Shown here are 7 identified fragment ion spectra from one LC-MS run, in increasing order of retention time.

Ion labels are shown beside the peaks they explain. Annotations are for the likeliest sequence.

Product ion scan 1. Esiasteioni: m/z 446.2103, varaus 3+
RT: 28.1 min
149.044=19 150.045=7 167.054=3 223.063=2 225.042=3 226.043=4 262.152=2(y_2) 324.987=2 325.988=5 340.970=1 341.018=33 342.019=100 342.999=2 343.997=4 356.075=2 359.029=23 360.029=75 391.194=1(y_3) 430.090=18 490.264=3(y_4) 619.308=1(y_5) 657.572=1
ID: MKDNQTEVESR
Conf.: 90%
Theoretical neutral mass: 1335.6089 Da | Intensity explained: 2% | Observed mass: 1335.609 Da

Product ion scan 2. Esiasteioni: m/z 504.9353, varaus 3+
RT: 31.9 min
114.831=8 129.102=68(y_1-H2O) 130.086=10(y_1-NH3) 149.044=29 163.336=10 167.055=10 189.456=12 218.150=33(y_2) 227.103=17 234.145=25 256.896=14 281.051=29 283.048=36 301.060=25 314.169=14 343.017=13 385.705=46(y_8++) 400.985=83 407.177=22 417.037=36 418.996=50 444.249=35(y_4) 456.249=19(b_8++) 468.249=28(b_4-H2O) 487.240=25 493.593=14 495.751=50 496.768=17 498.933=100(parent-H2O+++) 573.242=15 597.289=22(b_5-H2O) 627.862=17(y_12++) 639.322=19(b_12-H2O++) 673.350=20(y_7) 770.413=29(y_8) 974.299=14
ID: EEKVEKPASAPEAK
Conf.: 90%
Theoretical neutral mass: 1511.7831 Da | Intensity explained: 44% | Observed mass: 1511.784 Da

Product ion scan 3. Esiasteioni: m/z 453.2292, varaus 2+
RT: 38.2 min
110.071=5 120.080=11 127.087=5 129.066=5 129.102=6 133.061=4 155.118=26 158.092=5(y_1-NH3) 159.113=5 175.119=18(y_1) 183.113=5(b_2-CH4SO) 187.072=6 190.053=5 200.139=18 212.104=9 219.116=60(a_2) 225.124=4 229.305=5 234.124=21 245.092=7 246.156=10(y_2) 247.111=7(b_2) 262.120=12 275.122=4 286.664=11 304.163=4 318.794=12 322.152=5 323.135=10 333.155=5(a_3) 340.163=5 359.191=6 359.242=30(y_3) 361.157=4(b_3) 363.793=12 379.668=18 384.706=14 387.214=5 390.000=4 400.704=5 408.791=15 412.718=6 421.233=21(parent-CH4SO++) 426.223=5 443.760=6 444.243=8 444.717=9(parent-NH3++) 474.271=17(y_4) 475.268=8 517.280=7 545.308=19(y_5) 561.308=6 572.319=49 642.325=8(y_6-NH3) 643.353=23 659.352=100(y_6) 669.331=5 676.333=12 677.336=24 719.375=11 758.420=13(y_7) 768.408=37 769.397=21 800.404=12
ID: M[Oxidation]VNADLAR
Conf.: 99%
Theoretical neutral mass: 904.4437 Da | Intensity explained: 38% | Observed mass: 904.444 Da

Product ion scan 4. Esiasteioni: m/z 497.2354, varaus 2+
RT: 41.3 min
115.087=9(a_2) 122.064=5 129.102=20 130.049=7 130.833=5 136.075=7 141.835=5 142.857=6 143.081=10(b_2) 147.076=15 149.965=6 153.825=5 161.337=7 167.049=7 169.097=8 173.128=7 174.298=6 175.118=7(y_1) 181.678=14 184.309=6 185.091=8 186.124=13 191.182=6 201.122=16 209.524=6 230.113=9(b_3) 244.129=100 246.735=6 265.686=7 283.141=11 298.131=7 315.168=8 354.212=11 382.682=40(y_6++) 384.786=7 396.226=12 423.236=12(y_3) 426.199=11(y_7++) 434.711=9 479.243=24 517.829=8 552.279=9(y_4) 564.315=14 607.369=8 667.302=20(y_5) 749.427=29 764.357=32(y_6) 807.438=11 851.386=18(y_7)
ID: AASPDEFTR
Conf.: 99%
Theoretical neutral mass: 992.4563 Da | Intensity explained: 28% | Observed mass: 992.456 Da

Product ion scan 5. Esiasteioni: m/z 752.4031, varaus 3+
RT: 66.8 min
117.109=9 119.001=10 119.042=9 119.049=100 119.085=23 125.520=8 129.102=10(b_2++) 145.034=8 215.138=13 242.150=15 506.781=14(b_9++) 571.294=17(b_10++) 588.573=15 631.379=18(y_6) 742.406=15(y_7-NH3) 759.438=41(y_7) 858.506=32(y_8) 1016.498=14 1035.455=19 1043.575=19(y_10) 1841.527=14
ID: KKGENVLNEEAGQVQTGNVLK
Conf.: 90%
Theoretical neutral mass: 2254.1917 Da | Intensity explained: 39% | Observed mass: 2254.187 Da

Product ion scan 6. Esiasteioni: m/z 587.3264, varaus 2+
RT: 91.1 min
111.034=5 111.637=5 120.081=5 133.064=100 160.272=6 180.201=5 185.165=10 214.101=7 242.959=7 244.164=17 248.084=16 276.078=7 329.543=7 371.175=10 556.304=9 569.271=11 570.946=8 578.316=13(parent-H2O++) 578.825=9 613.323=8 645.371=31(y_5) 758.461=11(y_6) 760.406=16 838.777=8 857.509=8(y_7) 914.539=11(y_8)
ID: QMGVLPYIPR
Conf.: 90%
Theoretical neutral mass: 1172.6376 Da | Intensity explained: 21% | Observed mass: 1172.638 Da

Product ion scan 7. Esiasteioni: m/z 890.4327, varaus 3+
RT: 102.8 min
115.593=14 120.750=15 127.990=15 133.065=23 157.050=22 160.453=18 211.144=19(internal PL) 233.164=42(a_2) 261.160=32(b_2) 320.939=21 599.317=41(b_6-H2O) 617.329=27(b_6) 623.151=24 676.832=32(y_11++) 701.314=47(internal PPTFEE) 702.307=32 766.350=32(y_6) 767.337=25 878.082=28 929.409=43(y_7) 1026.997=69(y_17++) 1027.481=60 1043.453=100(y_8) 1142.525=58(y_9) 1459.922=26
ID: FITPSAPPTFEEPLVNYNQDAYR
Conf.: 90%
Theoretical neutral mass: 2668.2809 Da | Intensity explained: 63% | Observed mass: 2668.276 Da

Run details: The analysed material came from Arabidopsis thaliana. The study asks whether the stress granule protein TSN acts as a scaffold for stress granule composition in Arabidopsis. GFP-RBP47 protein complexes were immunoprecipitated from leaves of wild-type and tsn1 tsn2 double knockout plants under normal (23°C) or heat stress (39°C, 60 min) conditions. Free-GFP plants were the control, with two biological replicates. Sample conditions: material: leaf; extract: anti-GFP immunoprecipitate, on-bead tryptic digest. The digest was prepared with trypsin. The instrument used was LTQ Orbitrap.